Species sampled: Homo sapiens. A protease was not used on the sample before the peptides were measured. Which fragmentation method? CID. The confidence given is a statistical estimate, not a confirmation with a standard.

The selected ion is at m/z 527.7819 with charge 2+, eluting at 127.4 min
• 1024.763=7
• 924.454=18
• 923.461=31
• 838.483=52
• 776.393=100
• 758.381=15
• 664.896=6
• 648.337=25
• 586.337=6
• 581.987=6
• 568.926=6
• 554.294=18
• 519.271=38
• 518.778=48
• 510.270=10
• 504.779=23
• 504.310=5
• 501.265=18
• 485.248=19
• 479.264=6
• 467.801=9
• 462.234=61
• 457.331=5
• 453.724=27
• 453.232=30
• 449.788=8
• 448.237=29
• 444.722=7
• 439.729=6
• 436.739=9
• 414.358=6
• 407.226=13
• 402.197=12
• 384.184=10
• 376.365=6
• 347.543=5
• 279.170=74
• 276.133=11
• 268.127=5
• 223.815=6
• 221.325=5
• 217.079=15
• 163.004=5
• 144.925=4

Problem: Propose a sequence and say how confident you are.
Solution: TDGKVFQFL
Match probability: 99%

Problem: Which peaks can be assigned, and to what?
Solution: 217.079 b2; 276.133 int(FQ); 279.170 y2; 384.184 b4-H2O; 402.197 b4; 407.226 y3; 453.232 b8-H2O(2+); 453.724 b8-NH3(2+); 462.234 b8(2+); 501.265 b5; 518.778 precursor-H2O(2+); 519.271 precursor-NH3(2+); 554.294 y4; 648.337 b6; 758.381 b7-H2O; 776.393 b7; 838.483 y7; 923.461 b8

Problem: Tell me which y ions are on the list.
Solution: y2, y3, y4 and y7.